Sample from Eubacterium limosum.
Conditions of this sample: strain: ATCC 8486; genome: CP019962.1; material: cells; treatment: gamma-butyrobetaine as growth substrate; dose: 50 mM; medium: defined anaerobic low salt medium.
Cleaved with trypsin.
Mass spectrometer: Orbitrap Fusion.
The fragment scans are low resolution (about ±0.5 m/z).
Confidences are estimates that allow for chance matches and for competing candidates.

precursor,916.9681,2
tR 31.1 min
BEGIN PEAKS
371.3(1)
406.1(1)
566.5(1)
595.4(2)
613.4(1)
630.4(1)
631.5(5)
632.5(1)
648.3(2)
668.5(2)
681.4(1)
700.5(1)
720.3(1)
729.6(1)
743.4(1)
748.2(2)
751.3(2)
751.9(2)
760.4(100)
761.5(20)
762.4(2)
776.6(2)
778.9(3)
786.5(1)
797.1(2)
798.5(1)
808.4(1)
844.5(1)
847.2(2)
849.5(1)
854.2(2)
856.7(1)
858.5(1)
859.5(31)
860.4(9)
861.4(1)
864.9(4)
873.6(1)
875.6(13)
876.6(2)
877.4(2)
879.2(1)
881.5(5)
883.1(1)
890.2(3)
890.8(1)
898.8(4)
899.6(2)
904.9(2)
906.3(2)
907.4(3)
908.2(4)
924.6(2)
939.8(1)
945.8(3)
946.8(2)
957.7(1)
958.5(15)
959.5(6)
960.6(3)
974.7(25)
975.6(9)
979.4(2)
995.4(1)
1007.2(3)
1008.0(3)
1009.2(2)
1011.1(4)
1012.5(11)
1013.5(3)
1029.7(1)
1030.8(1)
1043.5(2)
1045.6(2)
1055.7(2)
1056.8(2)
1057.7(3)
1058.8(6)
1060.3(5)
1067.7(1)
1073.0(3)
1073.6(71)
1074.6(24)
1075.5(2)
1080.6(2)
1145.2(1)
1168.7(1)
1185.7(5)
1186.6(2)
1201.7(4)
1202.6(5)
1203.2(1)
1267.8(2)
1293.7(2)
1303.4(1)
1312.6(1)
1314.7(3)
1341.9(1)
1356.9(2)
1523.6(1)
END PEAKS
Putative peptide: YLEIEQVVVPGENSEK [firm, 99%]
Theoretical neutral mass: 1831.9204 Da; Precursor mass error: +0.7 ppm; Intensity explained: 66%; Backbone bonds with an ion: 7 of 15; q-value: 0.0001; Observed mass: 1831.922 Da; Order not shown by the fragments: Y1-L2, E3-I4, P10-K16
Marked peaks:
y7	760.4
y8	859.5
y9	958.5
y10	1057.7
y11	1185.7
y12	1314.7
y14++	778.9
b7	875.6
b8	974.7
b9	1073.6
precursor-H2O++	908.2
y7 M+1	761.5
y8 M+1	860.4
b7 M+1	876.6
y9 M+1	959.5
b8 M+1	975.6
b9 M+1	1074.6
y11 M+1	1186.6